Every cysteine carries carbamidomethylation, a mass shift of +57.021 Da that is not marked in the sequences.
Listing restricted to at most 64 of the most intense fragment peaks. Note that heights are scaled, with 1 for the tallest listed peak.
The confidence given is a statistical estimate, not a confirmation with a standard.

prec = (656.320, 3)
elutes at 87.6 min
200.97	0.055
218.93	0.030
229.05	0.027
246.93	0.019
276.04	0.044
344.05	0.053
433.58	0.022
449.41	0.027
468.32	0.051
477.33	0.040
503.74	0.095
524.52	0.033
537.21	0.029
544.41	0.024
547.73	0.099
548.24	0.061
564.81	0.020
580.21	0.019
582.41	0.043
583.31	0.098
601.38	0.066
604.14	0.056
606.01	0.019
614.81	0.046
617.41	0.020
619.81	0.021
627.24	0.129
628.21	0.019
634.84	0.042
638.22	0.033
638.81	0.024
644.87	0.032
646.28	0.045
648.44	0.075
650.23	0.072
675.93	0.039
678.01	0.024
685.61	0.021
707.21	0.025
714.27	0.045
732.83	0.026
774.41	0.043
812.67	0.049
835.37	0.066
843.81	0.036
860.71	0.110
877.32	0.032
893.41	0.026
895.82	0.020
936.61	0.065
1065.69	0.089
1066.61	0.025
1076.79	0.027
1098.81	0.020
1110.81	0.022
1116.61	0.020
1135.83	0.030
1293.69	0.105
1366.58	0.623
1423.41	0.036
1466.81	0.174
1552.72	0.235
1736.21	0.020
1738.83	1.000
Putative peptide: DIDASVICSAPEYDKQR
Conf.: 99%
Formula: C82H131N23O31S | Explained intensity: 59% | Bond coverage: 8 of 16 | Protein match: propanoyl-CoA C-acyltransferase (dnm_055560, A0A975BR19) | Position in protein: 43-59 | Protein's organism: Desulfonema magnum
Assigned peaks: a2 (200.97); b2 (229.05); b3 (344.05); y7 2+ (468.32); y8 2+ (503.74); y9 2+ (547.73); b6-H2O (583.31); b6 (601.38); y10 2+ (627.24); b7 (714.27); y14 2+ (812.67); y15-H2O 2+ (860.71); y11 (1366.58); y13 (1552.72); y15 (1738.83)

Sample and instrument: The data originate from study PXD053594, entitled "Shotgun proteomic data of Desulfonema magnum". Organism: Desulfonema magnum str. Montpellier. Recorded for this sample: material: cells; medium: 3-phenylpropanoate; extract: whole-cell lysate, in-solution tryptic digest (shotgun). enzyme=trypsin. Analysis was carried out on Bruker Daltonics amaZon series. Fragment m/z values are accurate only to about 0.5.